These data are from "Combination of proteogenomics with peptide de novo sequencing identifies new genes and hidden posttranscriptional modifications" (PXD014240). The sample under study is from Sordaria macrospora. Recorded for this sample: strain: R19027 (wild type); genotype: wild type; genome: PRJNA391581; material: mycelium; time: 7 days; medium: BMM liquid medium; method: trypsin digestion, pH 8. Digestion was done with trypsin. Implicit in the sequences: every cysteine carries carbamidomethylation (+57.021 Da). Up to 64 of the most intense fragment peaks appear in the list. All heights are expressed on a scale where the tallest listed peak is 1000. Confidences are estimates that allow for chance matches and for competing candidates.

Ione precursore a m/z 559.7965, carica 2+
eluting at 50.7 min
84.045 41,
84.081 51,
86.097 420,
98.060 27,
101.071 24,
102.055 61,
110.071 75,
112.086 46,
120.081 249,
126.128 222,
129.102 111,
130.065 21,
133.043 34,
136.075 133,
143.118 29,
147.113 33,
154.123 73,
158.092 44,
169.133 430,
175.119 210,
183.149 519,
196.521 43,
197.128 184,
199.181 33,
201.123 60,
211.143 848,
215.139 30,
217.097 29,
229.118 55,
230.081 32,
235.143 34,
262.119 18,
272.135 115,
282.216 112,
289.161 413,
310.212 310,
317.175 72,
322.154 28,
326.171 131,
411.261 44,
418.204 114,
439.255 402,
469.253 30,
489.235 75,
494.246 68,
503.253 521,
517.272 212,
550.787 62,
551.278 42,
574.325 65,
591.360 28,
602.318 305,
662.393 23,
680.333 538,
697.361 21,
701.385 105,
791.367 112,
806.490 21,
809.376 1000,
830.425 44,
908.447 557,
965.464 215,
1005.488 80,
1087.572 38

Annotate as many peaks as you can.
809.376 -> y6; 211.143 -> b2; 908.447 -> y7; 503.253 -> y8^2; 183.149 -> a2; 169.133 -> internal PV-CO; 86.097 -> imm(L/I); 289.161 -> y2; 310.212 -> b3; 175.119 -> y1; 197.128 -> internal PV; 136.075 -> imm(Y); 272.135 -> y2-NH3; 418.204 -> y3; 791.367 -> y6-H2O; 282.216 -> a3; 701.385 -> b6; 494.246 -> y8-H2O^2; 550.787 -> p-H2O^2; 102.055 -> imm(E); 201.123 -> internal DL-CO; 229.118 -> internal DL; 112.086 -> imm(R-NH3); 158.092 -> y1-NH3; 830.425 -> b7; 551.278 -> p-NH3^2; 84.045 -> imm(E-H2O)

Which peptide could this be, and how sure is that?
LPVYDLENR
Match probability: 99%

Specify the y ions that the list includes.
y1, y2, y3, y6, y7 and y8.

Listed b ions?
b2, b3, b6 and b7.

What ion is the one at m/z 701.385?
The peak at m/z 701.385 belongs to b6, i.e. the first 6 residues (LPVYDL), charge 1+.

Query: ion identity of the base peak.
That's y6 at m/z 809.376, in other words the last 6 residues (YDLENR), charge 1+.